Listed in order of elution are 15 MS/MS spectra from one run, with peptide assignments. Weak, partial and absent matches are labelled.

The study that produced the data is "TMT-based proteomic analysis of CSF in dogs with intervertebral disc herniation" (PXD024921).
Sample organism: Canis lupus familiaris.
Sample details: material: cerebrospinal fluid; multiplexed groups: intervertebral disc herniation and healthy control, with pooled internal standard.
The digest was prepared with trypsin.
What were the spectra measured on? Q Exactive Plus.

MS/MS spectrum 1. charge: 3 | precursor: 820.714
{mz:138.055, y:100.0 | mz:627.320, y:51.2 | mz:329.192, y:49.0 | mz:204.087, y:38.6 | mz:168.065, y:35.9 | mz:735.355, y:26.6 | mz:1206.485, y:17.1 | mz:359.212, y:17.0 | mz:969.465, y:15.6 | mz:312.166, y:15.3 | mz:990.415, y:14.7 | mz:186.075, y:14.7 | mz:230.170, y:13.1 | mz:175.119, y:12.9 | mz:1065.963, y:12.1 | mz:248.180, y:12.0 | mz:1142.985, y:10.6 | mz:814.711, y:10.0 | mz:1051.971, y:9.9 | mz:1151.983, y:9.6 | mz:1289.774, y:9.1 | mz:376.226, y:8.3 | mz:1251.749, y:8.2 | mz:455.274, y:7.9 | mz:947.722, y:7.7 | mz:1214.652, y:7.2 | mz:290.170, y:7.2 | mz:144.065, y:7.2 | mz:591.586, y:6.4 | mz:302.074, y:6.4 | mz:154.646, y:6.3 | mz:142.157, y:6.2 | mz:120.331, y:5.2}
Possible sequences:
- (+229.16)-ETENDGDTDGARPQASQEPGR via the M+1 peak (0.90)
Bonds covered: 6 of 20 | Residues the ladder does not order: T2-D7, T8-D9, G10-R12, P13-E18, P19-G20
Peak annotations: y(1) (175.119), intact tag (230.170), y(3)-NH3 (312.166), y(3) (329.192), b(1) (359.212), y(12)++ (627.320), y(14)++ (735.355), parent-NH3+++ (814.711), y(9) (969.465), b(7) (990.415), b(18)++ (1065.963), b(9) (1206.485)

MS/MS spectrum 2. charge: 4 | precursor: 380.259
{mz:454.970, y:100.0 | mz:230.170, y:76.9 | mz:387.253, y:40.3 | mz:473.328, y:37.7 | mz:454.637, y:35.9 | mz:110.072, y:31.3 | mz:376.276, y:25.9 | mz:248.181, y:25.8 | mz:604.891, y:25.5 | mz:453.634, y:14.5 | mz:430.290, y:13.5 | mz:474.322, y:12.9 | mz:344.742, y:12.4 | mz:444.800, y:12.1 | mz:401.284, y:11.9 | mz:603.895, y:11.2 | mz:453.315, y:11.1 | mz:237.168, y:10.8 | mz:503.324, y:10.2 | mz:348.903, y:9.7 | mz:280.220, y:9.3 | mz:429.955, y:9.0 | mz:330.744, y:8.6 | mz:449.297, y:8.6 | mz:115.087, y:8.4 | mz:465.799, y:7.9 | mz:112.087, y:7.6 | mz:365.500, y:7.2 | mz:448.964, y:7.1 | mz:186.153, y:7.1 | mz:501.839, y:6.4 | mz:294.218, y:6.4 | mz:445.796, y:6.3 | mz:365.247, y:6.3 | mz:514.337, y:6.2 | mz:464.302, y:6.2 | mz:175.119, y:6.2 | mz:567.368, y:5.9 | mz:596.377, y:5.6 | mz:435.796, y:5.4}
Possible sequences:
- (+229.16)-K(+229.16)TISRPK(+229.16) via the M+1 peak (0.99)
Bonds covered: 6 of 6 | Residues the ladder does not order: none
Peak annotations: imm. R-NH3 (112.087), intact tag (230.170), y(2)++ (237.168), b(1)++ (294.218), b(2)++ (344.742), b(5)+++ (348.903), y(1) (376.276), b(3)++ (401.284), b(4)-H2O++ (435.796), b(4)++ (444.800), y(6)++ (465.799), y(2) (473.328), b(5)-NH3++ (514.337)

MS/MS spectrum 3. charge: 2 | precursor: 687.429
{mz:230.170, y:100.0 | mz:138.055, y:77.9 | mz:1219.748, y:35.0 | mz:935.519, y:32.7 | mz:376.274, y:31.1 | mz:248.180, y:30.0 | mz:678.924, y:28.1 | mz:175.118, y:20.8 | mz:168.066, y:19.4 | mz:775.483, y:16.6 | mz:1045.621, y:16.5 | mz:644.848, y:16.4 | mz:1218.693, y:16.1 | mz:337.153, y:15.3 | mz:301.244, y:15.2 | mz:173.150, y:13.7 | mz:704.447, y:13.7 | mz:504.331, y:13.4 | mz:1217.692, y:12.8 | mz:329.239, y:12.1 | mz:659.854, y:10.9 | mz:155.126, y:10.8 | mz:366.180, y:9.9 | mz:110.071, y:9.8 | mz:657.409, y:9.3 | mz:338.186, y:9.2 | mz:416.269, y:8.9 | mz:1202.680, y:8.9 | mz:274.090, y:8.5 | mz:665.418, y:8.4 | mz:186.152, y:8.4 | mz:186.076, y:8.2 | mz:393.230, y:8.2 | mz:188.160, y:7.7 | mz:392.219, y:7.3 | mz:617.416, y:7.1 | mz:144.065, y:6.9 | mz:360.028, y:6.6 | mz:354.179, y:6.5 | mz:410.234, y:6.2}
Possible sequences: unidentified

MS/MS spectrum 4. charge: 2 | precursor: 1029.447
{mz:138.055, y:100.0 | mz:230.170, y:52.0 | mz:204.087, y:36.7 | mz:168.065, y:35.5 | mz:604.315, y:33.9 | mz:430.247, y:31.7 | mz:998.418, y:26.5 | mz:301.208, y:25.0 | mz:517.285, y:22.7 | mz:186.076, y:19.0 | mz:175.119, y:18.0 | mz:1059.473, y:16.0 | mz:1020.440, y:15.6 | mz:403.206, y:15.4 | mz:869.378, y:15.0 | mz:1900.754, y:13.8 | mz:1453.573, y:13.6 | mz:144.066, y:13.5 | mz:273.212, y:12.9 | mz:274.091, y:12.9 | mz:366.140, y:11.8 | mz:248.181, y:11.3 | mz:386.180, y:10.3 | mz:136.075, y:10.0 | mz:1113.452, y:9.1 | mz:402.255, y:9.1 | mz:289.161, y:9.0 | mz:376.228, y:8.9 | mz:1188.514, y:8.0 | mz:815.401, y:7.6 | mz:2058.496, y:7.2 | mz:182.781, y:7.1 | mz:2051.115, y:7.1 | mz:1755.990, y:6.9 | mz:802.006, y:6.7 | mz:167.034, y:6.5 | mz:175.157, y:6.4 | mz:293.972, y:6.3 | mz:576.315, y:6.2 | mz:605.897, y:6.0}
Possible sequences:
- (+229.16)-AESSPNEDESSYENNR via the M+1 peak (0.99)
Bonds covered: 11 of 15 | Source protein: SPARC (SPARCL1, A0A8P0PH25) | Organism: Canis lupus | Residues the ladder does not order: P5-N6, S10-E13
Peak annotations: imm. Y (136.075), y(1) (175.119), intact tag (230.170), a(1) (273.212), y(2) (289.161), b(1) (301.208), y(3)-NH3 (386.180), a(2) (402.255), y(3) (403.206), b(2) (430.247), b(3) (517.285), a(4) (576.315), b(4) (604.315), b(6) (815.401), y(7) (869.378), y(8) (998.418), parent-NH3++ (1020.440), b(8) (1059.473), y(9) (1113.452), b(9) (1188.514), y(12) (1453.573)

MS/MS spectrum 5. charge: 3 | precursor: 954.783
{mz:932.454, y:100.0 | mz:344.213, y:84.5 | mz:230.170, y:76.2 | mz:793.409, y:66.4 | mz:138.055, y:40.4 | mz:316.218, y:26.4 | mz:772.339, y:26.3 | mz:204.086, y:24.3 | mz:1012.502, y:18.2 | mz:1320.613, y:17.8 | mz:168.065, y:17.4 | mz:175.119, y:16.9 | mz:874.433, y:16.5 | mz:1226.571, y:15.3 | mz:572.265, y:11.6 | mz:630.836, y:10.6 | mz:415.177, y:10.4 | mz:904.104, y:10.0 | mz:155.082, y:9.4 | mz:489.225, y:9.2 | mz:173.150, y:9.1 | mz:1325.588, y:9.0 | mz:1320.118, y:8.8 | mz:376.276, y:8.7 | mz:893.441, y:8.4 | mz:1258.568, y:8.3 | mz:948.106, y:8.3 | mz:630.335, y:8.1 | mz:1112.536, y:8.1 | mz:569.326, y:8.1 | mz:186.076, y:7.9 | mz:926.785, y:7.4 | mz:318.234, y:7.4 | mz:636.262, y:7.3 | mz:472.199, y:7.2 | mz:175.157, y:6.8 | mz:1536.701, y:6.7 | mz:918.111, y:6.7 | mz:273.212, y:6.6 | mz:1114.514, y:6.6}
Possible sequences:
- (+229.16)-NPGASTTTSGRPNPGGVQDAEM(+15.99)GPC(+57.02)R via the M+3 peak (0.90)
Bonds covered: 7 of 25 | Source protein: Insulin-like growth factor-binding protein 6 (IGFBP6, A0A8P0NSQ8) | Organism: Canis lupus | Residues the ladder does not order: P2-A4, S5-R11, P12-D19, A20-E21, G23-C25
Peak annotations: y(1) (175.119), intact tag (230.170), a(1) (316.218), b(1) (344.213), y(3)-NH3 (415.177), y(4)-NH3 (472.199), y(4) (489.225), b(4) (569.326), y(5)-CH4SO (572.265), b(11)++ (630.335), b(11)++ 13C (630.836), y(5) (636.262), y(7)-CH4SO (772.339), parent-CH4SO+++ (932.454), parent-NH3+++ (948.106), b(19)++ (1012.502), b(21)++ (1112.536), y(25)-CH4SO++ (1226.571), y(25)++ (1258.568), y(13)-CH4SO (1325.588)

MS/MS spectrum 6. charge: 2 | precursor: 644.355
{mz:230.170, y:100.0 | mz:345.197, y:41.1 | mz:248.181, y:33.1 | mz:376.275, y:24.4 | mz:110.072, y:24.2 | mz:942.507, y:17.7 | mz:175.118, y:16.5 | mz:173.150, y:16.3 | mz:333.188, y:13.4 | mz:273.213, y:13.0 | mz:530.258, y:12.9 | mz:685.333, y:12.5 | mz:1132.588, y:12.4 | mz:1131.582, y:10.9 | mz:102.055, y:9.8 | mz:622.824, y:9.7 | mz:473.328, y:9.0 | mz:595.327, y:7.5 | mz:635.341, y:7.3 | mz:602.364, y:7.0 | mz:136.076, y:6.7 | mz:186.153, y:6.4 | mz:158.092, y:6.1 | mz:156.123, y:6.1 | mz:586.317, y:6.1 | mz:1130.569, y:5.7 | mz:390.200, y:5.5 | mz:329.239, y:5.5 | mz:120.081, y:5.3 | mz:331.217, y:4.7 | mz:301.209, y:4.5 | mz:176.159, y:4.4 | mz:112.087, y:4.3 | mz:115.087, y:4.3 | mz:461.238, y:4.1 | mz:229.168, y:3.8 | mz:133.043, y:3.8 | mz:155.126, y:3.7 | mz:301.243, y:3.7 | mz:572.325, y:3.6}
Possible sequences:
- (+229.16)-DPQDEK(+229.16)P via the M+1 peak (0.95)
Bonds covered: 4 of 6 | Residues the ladder does not order: P2-D4
Peak annotations: imm. E (102.055), intact tag (230.170), b(1) (345.197), y(2) (473.328), b(6)++ (586.317), y(3) (602.364), parent-NH3++ (635.341), b(4) (685.333), y(6) (942.507)

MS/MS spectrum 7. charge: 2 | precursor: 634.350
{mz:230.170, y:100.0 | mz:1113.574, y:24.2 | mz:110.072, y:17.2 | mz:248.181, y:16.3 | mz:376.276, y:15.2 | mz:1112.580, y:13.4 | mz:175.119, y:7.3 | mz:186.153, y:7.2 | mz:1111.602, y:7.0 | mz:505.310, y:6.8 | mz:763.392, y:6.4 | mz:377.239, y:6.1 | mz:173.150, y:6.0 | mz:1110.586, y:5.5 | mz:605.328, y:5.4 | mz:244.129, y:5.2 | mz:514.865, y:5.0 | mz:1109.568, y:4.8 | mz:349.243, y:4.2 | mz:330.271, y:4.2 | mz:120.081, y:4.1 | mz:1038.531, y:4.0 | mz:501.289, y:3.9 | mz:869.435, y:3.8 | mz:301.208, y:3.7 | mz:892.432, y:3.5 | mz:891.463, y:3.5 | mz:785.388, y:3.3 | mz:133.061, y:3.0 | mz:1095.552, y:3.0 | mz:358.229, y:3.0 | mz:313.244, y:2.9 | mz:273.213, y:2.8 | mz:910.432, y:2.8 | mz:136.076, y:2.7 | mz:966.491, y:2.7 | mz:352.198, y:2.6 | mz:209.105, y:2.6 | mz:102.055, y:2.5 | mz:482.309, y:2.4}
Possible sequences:
- (+229.16)-APEEELPPR via the M+1 peak (0.70)
Peak annotations: imm. E (102.055), y(1) (175.119), intact tag (230.170), a(1) (273.213), b(1) (301.208), y(3)-NH3 (352.198), y(4) (482.309), b(5) (785.388), y(7) (869.435), y(8) (966.491)

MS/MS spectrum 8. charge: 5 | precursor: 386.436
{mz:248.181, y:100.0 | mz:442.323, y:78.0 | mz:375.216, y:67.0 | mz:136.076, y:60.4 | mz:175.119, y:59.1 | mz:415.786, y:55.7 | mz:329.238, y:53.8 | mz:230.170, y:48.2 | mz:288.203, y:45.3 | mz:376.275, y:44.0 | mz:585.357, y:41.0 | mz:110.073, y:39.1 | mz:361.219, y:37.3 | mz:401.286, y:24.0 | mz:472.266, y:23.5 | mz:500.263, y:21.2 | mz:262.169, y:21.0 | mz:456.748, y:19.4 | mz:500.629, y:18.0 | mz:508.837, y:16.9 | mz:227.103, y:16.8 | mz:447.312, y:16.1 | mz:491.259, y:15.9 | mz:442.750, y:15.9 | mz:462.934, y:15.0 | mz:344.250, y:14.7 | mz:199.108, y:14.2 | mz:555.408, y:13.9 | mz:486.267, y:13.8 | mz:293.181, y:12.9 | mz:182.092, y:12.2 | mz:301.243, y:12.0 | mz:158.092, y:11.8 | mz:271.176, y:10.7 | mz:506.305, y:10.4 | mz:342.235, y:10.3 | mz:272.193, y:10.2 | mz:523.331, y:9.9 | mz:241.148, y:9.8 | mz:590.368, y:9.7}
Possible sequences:
- (+229.16)-FTRNRHLTLTGLIR via the M+1 peak (0.15)
- (+229.16)-FTRN(+0.98)RHLTLTGLIR (0.10)
- (+229.16)-VITAIDQDK(+229.16)GRPR via the M+1 peak (0.10)
Peak annotations under the best match: imm. H (110.073), y(1)-NH3 (158.092), y(1) (175.119), intact tag (230.170), y(2)-NH3 (271.176), y(2) (288.203), y(3) (401.286), y(10)++ (590.368)

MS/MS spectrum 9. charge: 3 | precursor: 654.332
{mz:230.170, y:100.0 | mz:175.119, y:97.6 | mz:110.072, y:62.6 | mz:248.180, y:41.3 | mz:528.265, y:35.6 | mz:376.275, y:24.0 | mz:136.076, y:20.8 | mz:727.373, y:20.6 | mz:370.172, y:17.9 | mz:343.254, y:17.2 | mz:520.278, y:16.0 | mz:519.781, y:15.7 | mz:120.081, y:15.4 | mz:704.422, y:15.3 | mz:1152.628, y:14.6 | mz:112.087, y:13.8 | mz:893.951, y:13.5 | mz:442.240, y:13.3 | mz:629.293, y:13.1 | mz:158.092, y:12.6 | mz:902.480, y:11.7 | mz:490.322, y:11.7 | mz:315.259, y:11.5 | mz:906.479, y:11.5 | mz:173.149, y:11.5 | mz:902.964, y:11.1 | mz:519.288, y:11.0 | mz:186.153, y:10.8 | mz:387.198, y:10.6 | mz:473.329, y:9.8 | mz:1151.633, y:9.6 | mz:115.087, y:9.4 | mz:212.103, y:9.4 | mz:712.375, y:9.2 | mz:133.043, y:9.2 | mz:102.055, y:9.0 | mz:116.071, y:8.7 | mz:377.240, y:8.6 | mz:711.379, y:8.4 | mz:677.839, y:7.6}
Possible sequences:
- (+229.16)-LLMDSDGDRPSGVPDR via the M+2 peak (0.90)
Bonds covered: 7 of 15 | Source protein: Ig-like domain-containing protein (A0A8C0NYH0) | Organism: Canis lupus | Residues the ladder does not order: L2-D4, S5-D6, G7-D8, P10-V13, P14-D15
Peak annotations: imm. R-NH3 (112.087), y(1)-NH3 (158.092), y(1) (175.119), intact tag (230.170), a(1) (315.259), b(1) (343.254), y(3)-NH3 (370.172), y(3) (387.198), y(8)++ (442.240), y(10)++ (528.265), y(12)++ (629.293), y(7) (727.373)

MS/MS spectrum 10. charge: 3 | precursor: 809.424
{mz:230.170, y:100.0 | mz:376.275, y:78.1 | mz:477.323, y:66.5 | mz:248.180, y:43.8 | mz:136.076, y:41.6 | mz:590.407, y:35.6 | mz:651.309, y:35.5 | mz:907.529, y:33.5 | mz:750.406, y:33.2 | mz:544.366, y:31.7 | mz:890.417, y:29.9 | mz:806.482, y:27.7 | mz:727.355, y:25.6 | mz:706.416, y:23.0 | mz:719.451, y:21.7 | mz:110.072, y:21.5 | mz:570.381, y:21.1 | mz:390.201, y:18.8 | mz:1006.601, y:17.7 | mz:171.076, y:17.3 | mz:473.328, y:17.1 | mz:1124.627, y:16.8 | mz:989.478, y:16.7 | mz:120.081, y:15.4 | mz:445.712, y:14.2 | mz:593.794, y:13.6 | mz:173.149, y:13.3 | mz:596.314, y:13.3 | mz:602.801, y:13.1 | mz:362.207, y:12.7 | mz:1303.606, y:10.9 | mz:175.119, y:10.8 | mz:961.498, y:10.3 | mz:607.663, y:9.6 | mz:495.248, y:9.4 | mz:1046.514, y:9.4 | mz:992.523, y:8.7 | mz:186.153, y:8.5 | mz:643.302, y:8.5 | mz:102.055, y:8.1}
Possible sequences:
- NREPVMYVGSTSVVTSELTK(+229.16) (0.90)
Bonds covered: 12 of 19 | Residues the ladder does not order: N1-V5, S10-V13
Peak annotations: imm. E (102.055), imm. Y (136.076), intact tag (230.170), y(1) (376.275), b(7)++ (445.712), y(2) (477.323), b(8)++ (495.248), y(3) (590.407), b(5) (596.314), y(4) (719.451), b(6) (727.355), y(5) (806.482), b(7) (890.417), y(6) (907.529), a(8) (961.498), b(8) (989.478), y(7) (1006.601), b(9) (1046.514), b(12)-H2O (1303.606)

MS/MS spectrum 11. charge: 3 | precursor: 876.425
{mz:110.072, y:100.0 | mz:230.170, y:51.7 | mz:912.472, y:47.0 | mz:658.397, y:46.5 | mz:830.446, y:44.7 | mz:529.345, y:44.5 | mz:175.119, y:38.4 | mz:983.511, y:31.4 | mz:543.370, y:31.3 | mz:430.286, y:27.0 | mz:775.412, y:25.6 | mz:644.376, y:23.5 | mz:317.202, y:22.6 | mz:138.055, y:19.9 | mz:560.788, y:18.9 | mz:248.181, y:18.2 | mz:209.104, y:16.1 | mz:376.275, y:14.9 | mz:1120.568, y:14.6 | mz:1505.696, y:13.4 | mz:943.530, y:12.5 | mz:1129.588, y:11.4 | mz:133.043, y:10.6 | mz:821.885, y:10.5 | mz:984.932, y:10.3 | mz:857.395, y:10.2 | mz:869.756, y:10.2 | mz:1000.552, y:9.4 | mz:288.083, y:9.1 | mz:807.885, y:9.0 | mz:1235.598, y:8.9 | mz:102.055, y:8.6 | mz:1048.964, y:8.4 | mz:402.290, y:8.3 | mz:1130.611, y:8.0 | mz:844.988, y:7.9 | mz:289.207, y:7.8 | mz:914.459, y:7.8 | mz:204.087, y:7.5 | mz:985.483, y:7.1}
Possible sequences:
- (+229.16)-SLLN(+0.98)GDIGEC(+57.02)TDHAHMDLQLR via the M+2 peak (0.90)
Bonds covered: 16 of 20 | Residues the ladder does not order: G5-D6, C10-T11, L18-L20
Peak annotations: imm. E (102.055), imm. H (110.072), imm. C(cam) (133.043), y(1) (175.119), int HA (209.104), intact tag (230.170), int N(+0.98)GD (288.083), a(1) (289.207), b(1) (317.202), a(2) (402.290), b(2) (430.286), y(4) (529.345), b(3) (543.370), y(9)++ (560.788), y(5) (644.376), b(4) (658.397), y(6) (775.412), b(13)++ (821.885), b(6) (830.446), b(14)++ (857.395), parent-H2O+++ (869.756), y(7) (912.472), b(7) (943.530), y(8) (983.511), b(8) (1000.552), b(17)++ (1048.964), y(9) (1120.568), b(9) (1129.588), y(10) (1235.598), b(12) (1505.696)

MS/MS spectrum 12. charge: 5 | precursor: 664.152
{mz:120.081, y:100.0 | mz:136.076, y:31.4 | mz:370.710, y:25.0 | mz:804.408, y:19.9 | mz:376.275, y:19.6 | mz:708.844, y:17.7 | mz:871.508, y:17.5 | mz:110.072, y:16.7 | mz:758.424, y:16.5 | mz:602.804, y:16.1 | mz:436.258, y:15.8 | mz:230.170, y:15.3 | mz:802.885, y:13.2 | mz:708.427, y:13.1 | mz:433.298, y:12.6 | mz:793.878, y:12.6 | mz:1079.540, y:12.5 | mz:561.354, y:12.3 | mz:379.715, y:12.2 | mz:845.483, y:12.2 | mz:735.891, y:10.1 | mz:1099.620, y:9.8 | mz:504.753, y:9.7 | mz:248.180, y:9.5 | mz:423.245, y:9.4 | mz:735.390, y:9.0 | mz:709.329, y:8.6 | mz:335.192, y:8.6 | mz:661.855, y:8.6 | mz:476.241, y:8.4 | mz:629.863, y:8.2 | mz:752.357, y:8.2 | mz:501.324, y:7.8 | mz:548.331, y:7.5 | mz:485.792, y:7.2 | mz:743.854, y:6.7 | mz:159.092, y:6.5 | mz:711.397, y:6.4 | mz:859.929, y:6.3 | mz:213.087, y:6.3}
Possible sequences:
- (+229.16)-MDRPMSGISP(+15.99)DSTLLFNTYVHFQGK(+229.16) via the M+1 peak (0.45)
- (+229.16)-MDRPM(+15.99)SGISPDSTLLFNTYVHFQGK(+229.16) via the M+1 peak (0.35)
The site of the modification is ambiguous.
Peak annotations under the best match: imm. H (110.072), imm. F (120.081), imm. Y (136.076), intact tag (230.170), y(1) (376.275), y(5)++ (423.245), y(2) (433.298), b(2) (476.241), y(3) (561.354), b(9)++ (602.804), y(9)++ (661.855), y(4) (708.427), y(10)++ (735.390), y(10)++ 13C (735.891), y(5) (845.483)

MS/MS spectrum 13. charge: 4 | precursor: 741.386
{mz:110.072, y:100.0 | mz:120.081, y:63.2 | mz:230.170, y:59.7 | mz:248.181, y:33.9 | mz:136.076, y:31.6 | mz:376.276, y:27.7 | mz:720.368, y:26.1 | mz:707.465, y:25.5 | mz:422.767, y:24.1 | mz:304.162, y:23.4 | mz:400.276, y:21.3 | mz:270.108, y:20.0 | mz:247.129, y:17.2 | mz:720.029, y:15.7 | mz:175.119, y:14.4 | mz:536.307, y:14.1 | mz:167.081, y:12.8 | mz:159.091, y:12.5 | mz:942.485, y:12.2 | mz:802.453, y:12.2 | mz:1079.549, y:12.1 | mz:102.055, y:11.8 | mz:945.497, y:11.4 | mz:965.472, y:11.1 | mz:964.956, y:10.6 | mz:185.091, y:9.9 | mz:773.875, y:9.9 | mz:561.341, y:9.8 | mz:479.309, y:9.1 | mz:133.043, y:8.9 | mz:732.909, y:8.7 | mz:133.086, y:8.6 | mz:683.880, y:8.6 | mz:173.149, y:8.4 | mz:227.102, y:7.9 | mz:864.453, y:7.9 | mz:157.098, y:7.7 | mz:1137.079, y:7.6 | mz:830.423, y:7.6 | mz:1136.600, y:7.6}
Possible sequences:
- (+229.16)-GLPPLHIYWMNIELEHIEQDER via the M+1 peak (0.75)
Peak annotations: imm. E (102.055), imm. H (110.072), imm. Y (136.076), imm. W (159.091), y(1) (175.119), intact tag (230.170), y(2) (304.162), b(2) (400.276), b(6)++ (422.767), b(7)++ (479.309), b(5) (707.465)

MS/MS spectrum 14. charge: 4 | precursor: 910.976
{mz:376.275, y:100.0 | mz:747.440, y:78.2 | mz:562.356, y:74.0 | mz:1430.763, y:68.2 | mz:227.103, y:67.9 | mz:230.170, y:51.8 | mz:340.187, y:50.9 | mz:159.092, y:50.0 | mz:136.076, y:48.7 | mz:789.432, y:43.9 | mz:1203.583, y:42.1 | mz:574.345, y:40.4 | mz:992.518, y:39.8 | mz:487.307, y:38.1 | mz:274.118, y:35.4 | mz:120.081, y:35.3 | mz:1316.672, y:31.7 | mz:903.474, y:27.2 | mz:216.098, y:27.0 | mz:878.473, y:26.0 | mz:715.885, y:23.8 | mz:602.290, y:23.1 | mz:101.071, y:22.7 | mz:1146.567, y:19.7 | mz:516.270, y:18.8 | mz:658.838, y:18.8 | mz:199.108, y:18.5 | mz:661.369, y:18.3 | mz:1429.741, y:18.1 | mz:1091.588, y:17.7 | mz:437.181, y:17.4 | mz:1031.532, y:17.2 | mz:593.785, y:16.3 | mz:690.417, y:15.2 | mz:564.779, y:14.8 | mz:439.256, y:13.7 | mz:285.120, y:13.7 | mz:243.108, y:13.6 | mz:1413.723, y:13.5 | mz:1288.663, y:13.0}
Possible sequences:
- (+229.16)-GSLSSQNQDGILSQSW(+15.99)YIPELVNMGQWK(+229.16) via the M+1 peak (0.85)
Bonds covered: 18 of 27 | Source protein: Complement C3 (C3, A0A8C0NYP3) | Organism: Canis lupus | Residues the ladder does not order: G1-L3, S13-I18, P19-L21
Peak annotations: imm. Q (101.071), imm. Y (136.076), imm. W (159.092), int PE-CO (199.108), int SQ (216.098), int PE (227.103), intact tag (230.170), int QN (243.108), int IPE (340.187), y(1) (376.275), int PELV (439.256), b(3) (487.307), y(2) (562.356), b(4) (574.345), y(9)-NH3++ (658.838), b(5) (661.369), y(3) (690.417), y(10)++ (715.885), y(4) (747.440), b(6) (789.432), y(5) (878.473), b(7) (903.474), y(6) (992.518), b(8) (1031.532), y(7) (1091.588), b(9) (1146.567), b(10) (1203.583), a(11) (1288.663), b(11) (1316.672), y(10)-NH3 (1413.723), b(12) (1429.741), y(10) (1430.763)

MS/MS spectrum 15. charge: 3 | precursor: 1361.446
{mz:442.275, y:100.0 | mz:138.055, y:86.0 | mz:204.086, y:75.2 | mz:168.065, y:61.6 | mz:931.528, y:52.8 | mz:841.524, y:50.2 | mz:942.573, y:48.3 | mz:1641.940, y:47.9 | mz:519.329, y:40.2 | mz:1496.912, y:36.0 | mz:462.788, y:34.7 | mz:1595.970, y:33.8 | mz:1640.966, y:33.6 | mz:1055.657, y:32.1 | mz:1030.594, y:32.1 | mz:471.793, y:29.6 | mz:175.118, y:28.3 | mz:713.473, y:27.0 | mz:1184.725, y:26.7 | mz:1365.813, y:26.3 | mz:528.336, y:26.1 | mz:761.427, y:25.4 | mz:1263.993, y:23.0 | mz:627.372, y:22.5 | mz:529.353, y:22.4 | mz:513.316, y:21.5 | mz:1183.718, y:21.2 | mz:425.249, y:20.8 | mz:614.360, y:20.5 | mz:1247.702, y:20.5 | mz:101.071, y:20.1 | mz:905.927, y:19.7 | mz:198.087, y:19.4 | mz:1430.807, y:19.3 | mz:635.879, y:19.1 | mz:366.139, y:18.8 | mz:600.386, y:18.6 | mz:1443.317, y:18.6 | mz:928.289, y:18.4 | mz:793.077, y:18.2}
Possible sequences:
- (+229.16)-VLSALQTIQSLLVAQGGASGQSTPLLSTVVGLFTAPGLR via the M+2 peak (0.70)
- (+229.16)-VLSALQTIQSLLVAQ(+0.98)GGASGQSTPLLSTVVGLFTAPGLR via the M+1 peak (0.10)
- (+229.16)-VLSALQTIQSLLVAQGGASGQ(+0.98)STPLLSTVVGLFTAPGLR via the M+1 peak (0.10)
The 1 Da shift has two readings: isotope or deamidation.
Source protein: Angiotensinogen (AGT, A0A8C0NFU3) | Organism: Canis lupus
Peak annotations under the best match: imm. Q (101.071), y(1) (175.118), y(4)-NH3 (425.249), y(4) (442.275), y(5) (513.316), b(3) (529.353), b(4) (600.386), y(6) (614.360), b(5) (713.473), y(7) (761.427), b(6) (841.524), y(9) (931.528), b(7) (942.573), y(10) (1030.594), b(8) (1055.657), b(9) (1183.718), b(9) 13C (1184.725), b(11)-H2O (1365.813), y(14) (1430.807), b(12) (1496.912), b(13) (1595.970), y(16) (1640.966)